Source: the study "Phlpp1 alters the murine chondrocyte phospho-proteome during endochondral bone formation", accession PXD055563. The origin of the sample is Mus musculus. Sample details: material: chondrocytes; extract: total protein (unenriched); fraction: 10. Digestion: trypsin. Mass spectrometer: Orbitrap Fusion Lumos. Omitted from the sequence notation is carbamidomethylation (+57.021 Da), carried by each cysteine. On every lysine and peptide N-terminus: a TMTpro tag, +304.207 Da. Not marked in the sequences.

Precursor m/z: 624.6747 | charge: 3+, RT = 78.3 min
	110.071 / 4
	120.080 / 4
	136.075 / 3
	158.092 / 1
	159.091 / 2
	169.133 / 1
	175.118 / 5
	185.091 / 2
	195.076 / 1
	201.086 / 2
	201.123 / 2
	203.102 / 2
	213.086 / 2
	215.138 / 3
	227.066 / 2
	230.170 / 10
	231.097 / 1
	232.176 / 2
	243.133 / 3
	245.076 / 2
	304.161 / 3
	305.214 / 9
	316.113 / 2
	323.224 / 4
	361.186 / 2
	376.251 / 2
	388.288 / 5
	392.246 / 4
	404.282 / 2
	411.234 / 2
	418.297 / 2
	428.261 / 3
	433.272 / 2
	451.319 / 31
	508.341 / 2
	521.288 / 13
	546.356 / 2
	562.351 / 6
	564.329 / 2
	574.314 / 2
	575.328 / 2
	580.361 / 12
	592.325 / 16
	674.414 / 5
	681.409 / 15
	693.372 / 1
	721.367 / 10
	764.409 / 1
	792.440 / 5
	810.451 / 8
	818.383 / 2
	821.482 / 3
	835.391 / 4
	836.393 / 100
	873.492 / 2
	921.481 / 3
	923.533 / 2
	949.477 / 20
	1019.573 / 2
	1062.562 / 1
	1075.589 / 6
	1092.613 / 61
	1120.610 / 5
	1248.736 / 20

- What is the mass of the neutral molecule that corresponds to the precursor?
  By the relation M = (m/z − 1.00728) × 3, M is 1871.002 Da.

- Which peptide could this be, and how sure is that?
  1. SEAEDILETEK, 0.99

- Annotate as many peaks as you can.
  - 451.319: y1
- 580.361: y2
- 681.409: y3
- 810.451: y4
- 923.533: y5
- 392.246: b1
- 521.288: b2
- 592.325: b3
- 721.367: b4
- 836.393: b5
- 949.477: b6
- 1062.562: b7
- 562.351: y2-H2O
- 792.440: y4-H2O
- 574.314: b3-H2O
- 818.383: b5-H2O
- 564.329: a3
- 693.372: a4
- 921.481: a6
- 201.086: internal-EA
- 203.102: internal-ET-CO
- 213.086: internal-ET-H2O
- 215.138: internal-LE-CO
- 227.066: internal-ED-H2O
- 231.097: internal-ET
- 243.133: internal-LE
- 245.076: internal-ED
- 316.113: internal-AED
- 305.214: whole tag

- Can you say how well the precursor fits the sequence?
  The calculated m/z equals 624.6746; accordingly, the error equals +0.1 ppm.